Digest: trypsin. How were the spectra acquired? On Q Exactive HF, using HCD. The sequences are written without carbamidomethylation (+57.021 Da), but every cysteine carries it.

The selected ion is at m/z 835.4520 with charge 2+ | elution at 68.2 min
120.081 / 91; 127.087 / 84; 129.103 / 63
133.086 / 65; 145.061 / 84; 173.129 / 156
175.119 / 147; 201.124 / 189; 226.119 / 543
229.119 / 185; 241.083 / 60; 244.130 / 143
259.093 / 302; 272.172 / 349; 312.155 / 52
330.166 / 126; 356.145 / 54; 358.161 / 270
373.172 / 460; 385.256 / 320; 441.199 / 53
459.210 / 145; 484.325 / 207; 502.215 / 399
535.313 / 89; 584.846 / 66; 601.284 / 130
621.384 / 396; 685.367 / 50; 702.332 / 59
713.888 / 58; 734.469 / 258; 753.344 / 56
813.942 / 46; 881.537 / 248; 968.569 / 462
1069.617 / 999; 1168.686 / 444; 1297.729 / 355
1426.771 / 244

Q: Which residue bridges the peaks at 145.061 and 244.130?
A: It works out to 99.069, which fits valine (V) (residue mass 99.068).

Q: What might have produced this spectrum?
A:
  (carb)-TVEEVTSFLHVLPR, very likely

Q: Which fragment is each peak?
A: imm. F (120.08), b1 (145.06), int VT-CO (173.13), y1 (175.12), int VT (201.12), b2-H2O (226.12), int VE (229.12), int EE-H2O (241.08), b2 (244.13), int EE (259.09), y2 (272.17), int EVT-H2O (312.16), int EVT (330.17), int VEE (358.16), b3 (373.17), y3 (385.26), int EEVT (459.21), y4 (484.33), b4 (502.22), y9(2+) (535.31), y10(2+) (584.85), b5 (601.28), y5 (621.38), b6 (702.33), y12(2+) (713.89), y6 (734.47), y7 (881.54), y8 (968.57), y9 (1069.62), y10 (1168.69), y11 (1297.73), y12 (1426.77)

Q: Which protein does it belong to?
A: Proline--tRNA ligase (proS, A0A0S4KUS5), residues 262 to 275.

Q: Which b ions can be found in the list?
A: b1, b2, b3, b4, b5 and b6.

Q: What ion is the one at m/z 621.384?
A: The m/z 621.384 peak is y5, meaning the last 5 residues (HVLPR), charge 1+.